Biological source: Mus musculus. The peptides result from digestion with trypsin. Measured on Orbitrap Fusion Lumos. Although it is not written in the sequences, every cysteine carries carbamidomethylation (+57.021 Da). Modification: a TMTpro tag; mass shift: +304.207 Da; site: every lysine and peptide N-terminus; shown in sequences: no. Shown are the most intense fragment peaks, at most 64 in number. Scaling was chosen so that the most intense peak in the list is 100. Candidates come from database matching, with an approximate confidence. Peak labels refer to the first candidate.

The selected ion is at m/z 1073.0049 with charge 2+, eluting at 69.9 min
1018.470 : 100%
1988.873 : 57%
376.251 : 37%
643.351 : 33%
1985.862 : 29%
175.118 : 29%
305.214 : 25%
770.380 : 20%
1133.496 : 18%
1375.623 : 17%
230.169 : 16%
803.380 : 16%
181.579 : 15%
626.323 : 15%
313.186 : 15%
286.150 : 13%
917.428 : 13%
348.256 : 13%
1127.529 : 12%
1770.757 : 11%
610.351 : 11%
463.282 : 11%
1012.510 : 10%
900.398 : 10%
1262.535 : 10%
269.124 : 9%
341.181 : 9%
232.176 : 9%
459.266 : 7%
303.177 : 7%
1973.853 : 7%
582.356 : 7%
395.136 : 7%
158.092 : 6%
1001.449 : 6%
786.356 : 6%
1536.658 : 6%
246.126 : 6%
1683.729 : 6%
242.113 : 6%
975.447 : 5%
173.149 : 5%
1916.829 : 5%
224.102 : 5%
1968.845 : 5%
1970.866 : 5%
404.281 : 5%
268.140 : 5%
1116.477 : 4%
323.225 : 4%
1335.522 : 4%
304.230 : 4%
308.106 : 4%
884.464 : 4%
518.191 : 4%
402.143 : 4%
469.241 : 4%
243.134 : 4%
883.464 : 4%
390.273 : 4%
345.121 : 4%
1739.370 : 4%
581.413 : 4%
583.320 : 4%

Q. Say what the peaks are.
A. 175.118 -> y_1 +R, 303.177 -> y_2 +Q, 459.266 -> y_4 +GV, 643.351 -> y_6 +PS, 803.380 -> y_7 +C, 917.428 -> y_8 +N, 1018.470 -> y_9 +T, 1133.496 -> y_10 +D, 1262.535 -> y_11 +E, 1375.623 -> y_12 +L, 376.251 -> b_1 +A, 463.282 -> b_2 +S, 610.351 -> b_3 +F, 770.380 -> b_4 +C, 883.464 -> b_5 +L, 1012.510 -> b_6 +E, 1127.529 -> b_7 +D, 158.092 -> y_1-NH3, 286.150 -> y_2-NH3, 626.323 -> y_6-NH3, 786.356 -> y_7-NH3, 900.398 -> y_8-NH3, 1001.449 -> y_9-NH3, 1116.477 -> y_10-NH3, 348.256 -> a_1, 582.356 -> a_3, 224.102 -> internal-PSG-H2O, 242.113 -> internal-PSG, 243.134 -> internal-LE, 308.106 -> internal-FC, 341.181 -> internal-PSGV, 345.121 -> internal-CPS, 395.136 -> internal-SFC, 402.143 -> internal-CPSG, 469.241 -> internal-PSGVQ, 518.191 -> internal-CLED, 305.214 -> intact tag, 884.464 -> b_5 iso1

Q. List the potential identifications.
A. ASFCLEDTNCPSGVQR (prob. 0.99)

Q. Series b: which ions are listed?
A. b1, b2, b3, b4, b5, b6 and b7.